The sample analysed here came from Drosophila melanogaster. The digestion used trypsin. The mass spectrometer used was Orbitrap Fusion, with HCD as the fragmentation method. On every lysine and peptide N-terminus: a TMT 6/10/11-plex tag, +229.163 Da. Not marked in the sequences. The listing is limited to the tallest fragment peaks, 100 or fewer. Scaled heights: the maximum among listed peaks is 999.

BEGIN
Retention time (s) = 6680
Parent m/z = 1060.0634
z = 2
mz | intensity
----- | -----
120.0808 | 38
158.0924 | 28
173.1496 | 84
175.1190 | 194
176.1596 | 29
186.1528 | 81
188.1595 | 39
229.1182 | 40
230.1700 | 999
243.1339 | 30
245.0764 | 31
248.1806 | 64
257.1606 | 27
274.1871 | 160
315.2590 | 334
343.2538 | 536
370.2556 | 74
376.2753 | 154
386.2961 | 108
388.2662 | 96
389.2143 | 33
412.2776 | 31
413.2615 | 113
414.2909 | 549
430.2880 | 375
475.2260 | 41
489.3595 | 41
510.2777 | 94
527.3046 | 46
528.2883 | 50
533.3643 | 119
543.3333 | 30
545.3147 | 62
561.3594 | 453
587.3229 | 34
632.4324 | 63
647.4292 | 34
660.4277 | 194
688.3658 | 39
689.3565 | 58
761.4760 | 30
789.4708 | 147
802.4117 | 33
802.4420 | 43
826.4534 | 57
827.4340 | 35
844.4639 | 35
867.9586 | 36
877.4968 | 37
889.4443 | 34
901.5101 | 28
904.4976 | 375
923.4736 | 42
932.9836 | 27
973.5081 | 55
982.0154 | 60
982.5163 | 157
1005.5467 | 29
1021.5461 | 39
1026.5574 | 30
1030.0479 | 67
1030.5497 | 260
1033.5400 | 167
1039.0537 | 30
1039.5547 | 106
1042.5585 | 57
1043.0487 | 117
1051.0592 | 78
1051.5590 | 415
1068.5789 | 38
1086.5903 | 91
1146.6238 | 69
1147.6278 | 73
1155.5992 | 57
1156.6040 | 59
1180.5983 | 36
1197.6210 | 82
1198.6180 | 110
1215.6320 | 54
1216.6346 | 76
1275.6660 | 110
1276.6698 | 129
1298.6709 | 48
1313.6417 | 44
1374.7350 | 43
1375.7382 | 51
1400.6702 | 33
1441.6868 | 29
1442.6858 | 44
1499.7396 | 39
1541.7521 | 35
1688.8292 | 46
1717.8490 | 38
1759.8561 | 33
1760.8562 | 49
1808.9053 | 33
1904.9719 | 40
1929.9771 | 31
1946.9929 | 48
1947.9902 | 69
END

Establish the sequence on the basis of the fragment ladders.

The neutral mass of the precursor (m/z 1060.0634, 2+) is 2118.112 Da.

We read the y series from the C-terminus, starting from water plus a proton (19.018):
y1 175.1190: +156.1012 = R
y2 274.1871: +99.0681 = V
y3 430.2880: +156.1009 = R
y4 545.3147: +115.0267 = D
y(n) 844.4639: +299.1492 = a gap that could be L/I + W
y(n) 973.5081: +129.0442 = E
y(n) 1086.5903: +113.0822 = L/I
y(n) 1215.6320: +129.0417 = E
MH+ minus the last y ion: 903.49 = a gap, not read here

b ladder (N-terminus first), start = proton (1.007):
b1 343.2538: +342.2465 = L/I with the terminal +229.16
b2 414.2909: +71.0371 = A
b3 561.3594: +147.0685 = F
b4 660.4277: +99.0683 = V
b5 789.4708: +129.0431 = E
b6 904.4976: +115.0268 = D
b7 1033.5400: +129.0424 = E
b8 1146.6238: +113.0838 = L/I
b9 1275.6660: +129.0422 = E
b10 1374.7350: +99.0690 = V

b 1374.7350 plus y 545.3147 differs from the neutral mass plus two protons by 200.08 = a gap that could be A + E, or C + P

Sequence with mass gaps: LAFVEDELEV{200.08}DRVR. L = Leu or Ile.

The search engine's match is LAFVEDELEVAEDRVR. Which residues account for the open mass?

AE weighs 200.080, for the gap of 200.08.
The whole peptide comes to 2118.116 Da, against 2118.112 measured.

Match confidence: 99%
Ion assignments:
120.08: imm F
158.09: y(1)-NH3
175.12: y(1)
229.12: internal-VE
230.17: intact tag
243.13: internal-EL
245.08: internal-ED
257.16: y(2)-NH3
274.19: y(2)
315.26: a(1)
343.25: b(1)
386.30: a(2)
412.28: y(3)-H2O
413.26: y(3)-NH3
414.29: b(2)
430.29: y(3)
527.30: y(4)-H2O
528.29: y(4)-NH3
533.36: a(3)
545.31: y(4)
561.36: b(3)
632.43: a(4)
660.43: b(4)
761.48: a(5)
789.47: b(5)
826.45: y(7)-H2O
827.43: y(7)-NH3
844.46: y(7)
904.50: b(6)
923.47: b(14)++
973.51: y(8)
1005.55: a(7)
1033.54: b(7)
1051.06: prec-H2O++
1051.56: prec-NH3++
1068.58: y(9)-H2O
1086.59: y(9)
1146.62: b(8)
1147.63: b(8) M+1
1197.62: y(10)-H2O
1198.62: y(10)-H2O M+1
1215.63: y(10)
1216.63: y(10) M+1
1275.67: b(9)
1276.67: b(9) M+1
1313.64: y(11)-NH3
1374.74: b(10)
1375.74: b(10) M+1
1441.69: y(12)-H2O
1442.69: y(12)-NH3
1541.75: y(13)-NH3
1759.86: y(15)-NH3
1760.86: y(15)-NH3 M+1